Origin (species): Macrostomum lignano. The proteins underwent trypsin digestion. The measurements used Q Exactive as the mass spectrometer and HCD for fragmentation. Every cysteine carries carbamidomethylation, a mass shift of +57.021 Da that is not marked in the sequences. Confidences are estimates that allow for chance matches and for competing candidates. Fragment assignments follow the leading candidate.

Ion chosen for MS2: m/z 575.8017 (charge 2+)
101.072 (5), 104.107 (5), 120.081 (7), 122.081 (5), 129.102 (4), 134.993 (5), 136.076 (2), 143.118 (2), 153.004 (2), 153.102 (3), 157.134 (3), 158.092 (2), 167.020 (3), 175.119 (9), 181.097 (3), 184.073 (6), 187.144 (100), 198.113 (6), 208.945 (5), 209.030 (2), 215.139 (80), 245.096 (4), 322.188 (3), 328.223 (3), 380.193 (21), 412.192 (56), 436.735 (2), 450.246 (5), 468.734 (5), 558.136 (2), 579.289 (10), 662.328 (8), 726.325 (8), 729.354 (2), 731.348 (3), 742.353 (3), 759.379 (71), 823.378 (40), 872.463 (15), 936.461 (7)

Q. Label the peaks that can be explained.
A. 175.119: y1 +R | 322.188: y2 +F | 450.246: y3 +Q | 579.289: y4 +E | 726.325: y5 +M(ox) | 823.378: y6 +P | 412.192: y6++ | 936.461: y7 +L | 468.734: y7++ | 215.139: b2 +TL | 328.223: b3 +L | 158.092: y1-NH3 | 662.328: y5-CH4SO | 759.379: y6-CH4SO | 380.193: y6-CH4SO++ | 872.463: y7-CH4SO | 436.735: y7-CH4SO++ | 187.144: a2 | 245.096: internal PM(ox) | 101.072: imm. Q | 120.081: imm. F

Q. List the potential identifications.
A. {"TLLPM(ox)EQFR": 0.99}

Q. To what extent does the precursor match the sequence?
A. The mass error is +3.1 ppm, as the calculated m/z is 575.7999.

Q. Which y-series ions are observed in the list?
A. y1, y2, y3, y4, y5, y6 and y7.

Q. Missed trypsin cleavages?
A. Zero missed sites.